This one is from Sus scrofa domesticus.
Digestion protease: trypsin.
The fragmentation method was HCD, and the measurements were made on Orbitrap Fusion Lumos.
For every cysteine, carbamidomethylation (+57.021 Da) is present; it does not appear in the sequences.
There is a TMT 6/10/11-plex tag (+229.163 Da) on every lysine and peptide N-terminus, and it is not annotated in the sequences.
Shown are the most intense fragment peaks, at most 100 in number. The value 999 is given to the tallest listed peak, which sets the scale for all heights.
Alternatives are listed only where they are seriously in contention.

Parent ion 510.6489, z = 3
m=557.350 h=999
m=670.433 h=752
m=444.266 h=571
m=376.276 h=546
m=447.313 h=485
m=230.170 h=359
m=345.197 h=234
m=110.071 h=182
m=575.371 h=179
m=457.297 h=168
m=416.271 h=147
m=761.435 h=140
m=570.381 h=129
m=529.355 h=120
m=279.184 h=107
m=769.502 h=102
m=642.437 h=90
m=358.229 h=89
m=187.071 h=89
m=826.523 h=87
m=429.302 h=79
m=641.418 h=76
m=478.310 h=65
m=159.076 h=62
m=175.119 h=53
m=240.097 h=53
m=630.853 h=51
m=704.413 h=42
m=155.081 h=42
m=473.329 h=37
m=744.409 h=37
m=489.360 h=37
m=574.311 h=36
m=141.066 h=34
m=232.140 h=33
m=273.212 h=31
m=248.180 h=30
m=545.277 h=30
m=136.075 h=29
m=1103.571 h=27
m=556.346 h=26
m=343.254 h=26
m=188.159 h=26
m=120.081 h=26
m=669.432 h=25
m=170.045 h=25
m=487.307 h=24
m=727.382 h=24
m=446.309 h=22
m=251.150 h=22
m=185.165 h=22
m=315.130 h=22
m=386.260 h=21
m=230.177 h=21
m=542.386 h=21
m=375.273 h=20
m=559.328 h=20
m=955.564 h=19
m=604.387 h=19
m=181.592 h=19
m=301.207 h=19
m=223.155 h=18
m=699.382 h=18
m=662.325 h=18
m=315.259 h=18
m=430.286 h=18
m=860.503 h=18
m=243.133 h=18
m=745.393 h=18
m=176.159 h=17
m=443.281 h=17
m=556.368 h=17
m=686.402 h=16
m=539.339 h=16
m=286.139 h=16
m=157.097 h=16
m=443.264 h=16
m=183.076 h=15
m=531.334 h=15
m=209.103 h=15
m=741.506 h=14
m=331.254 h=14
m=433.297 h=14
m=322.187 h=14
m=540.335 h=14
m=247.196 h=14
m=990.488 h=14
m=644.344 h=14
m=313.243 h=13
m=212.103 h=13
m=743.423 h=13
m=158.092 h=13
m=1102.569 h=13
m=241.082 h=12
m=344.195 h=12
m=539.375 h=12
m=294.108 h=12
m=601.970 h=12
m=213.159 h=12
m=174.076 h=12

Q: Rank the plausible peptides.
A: DVILVGEQAK (confidence 0.99)

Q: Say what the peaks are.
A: 157.097 int VG; 159.076 int GE-28; 185.165 int VI-28; 187.071 int GE; 213.159 int VI; 230.170 intact tag; 286.139 int VGE; 315.130 int GEQ; 344.195 y4-17^2; 345.197 b1; 376.276 y1; 416.271 a2; 429.302 y2-18; 430.286 y2-17; 444.266 b2; 447.313 y2; 529.355 a3; 539.339 b3-18; 557.350 b3; 575.371 y3; 642.437 a4; 670.433 b4; 686.402 y4-18; 704.413 y4; 741.506 a5; 743.423 y5-18; 744.409 y5-17; 761.435 y5; 769.502 b5; 826.523 b6; 860.503 y6; 955.564 b7
Likely also present: AGVLAHLEEERDLK [z=4] - 358.229 b2; 457.297 b3; 489.360 y2; 570.381 b4; 604.387 y3; 641.418 b5